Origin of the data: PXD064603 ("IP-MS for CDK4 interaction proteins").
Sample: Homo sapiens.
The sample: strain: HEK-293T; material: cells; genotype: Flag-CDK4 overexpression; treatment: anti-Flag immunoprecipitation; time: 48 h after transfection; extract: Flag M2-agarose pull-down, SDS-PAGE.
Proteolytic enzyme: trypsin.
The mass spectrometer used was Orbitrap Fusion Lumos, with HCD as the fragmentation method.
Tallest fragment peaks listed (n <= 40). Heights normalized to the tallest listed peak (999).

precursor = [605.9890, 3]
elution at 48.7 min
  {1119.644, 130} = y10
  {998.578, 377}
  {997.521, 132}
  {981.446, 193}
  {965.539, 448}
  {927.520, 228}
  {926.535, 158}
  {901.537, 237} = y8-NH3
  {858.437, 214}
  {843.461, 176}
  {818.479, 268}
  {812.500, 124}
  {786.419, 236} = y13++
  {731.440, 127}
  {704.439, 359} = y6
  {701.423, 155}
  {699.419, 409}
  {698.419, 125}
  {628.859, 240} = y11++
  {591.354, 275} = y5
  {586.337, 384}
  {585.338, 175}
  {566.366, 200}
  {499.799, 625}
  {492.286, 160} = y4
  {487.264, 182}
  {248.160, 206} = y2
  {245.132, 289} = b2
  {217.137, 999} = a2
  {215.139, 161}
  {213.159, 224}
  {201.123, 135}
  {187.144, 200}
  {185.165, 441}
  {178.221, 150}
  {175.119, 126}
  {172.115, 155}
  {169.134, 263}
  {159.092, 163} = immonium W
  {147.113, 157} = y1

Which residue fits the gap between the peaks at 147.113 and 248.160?
A gap of 101.047 fits threonine (T), residue mass 101.048.

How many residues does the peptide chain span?
15 amino acid residues.

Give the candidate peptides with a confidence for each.
* MLWEHNSTIIVMLTK, 0.99